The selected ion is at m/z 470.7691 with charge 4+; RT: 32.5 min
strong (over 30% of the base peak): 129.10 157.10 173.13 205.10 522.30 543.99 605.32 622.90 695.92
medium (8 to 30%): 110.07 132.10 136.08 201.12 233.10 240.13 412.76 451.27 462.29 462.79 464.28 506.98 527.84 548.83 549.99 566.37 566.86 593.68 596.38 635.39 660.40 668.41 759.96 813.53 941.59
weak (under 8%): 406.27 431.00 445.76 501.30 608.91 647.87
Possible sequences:
1) TMEKAGAHLQGGAKRVII	very high
PTMs: none | Chemical formula: C81H142N26O23S | Share of listed intensity explained: 35% | Cleavages seen: 10 of 17 | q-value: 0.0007 | Source protein: Glyceraldehyde-3-phosphate dehydrogenase (GAPDH, P04406) | Protein positions: 104-121 | Measured neutral mass: 1879.047 Da | Order not fixed by the main ion series: G6-A7, G11-I17
Peak annotations: [(110.07, "Imm-H"), (132.10, "y1"), (205.10, "a2"), (233.10, "b2"), (462.79, "y9-NH3++"), (464.28, "y14+++"), (506.98, "y15+++"), (527.84, "y10++"), (549.99, "y16+++"), (593.68, "y17+++"), (596.38, "y11++"), (660.40, "y13++"), (695.92, "y14++"), (759.96, "y15++"), (813.53, "y8"), (941.59, "y9")]

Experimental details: The study covers Escherichia coli and Homo sapiens. Conditions of this sample: strain: A549; material: cells. Keep in mind that nobody digested this sample with a protease before measuring it. Instrument: Orbitrap Exploris 480 (fragmentation by HCD).